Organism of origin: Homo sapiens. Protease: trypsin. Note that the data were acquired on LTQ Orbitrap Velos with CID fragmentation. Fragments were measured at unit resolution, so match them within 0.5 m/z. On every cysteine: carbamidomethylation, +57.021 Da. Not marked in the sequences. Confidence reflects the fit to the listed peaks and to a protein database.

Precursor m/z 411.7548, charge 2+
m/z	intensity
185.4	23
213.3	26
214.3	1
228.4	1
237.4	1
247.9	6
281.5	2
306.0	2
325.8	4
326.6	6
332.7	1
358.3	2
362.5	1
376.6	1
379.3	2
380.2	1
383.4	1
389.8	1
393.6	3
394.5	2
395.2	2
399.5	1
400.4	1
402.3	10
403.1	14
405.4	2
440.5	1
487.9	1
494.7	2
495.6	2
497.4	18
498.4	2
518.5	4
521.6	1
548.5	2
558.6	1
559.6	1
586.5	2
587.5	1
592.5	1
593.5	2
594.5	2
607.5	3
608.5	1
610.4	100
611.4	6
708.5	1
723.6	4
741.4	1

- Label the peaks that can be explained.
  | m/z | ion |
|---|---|
| 497.4 | y5 |
| 610.4 | y6 +L |
| 723.6 | y7 +L |
| 213.3 | b2 +VL |
| 326.6 | b3 +L |
| 593.5 | y6-17 |
| 185.4 | a2 |
| 403.1 | precursor-18^2+ |
| 498.4 | y5 M+1 |
| 611.4 | y6 M+1 |

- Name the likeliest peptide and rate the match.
  VLLGETGK[Label:13C(6)]
ID confidence: 95%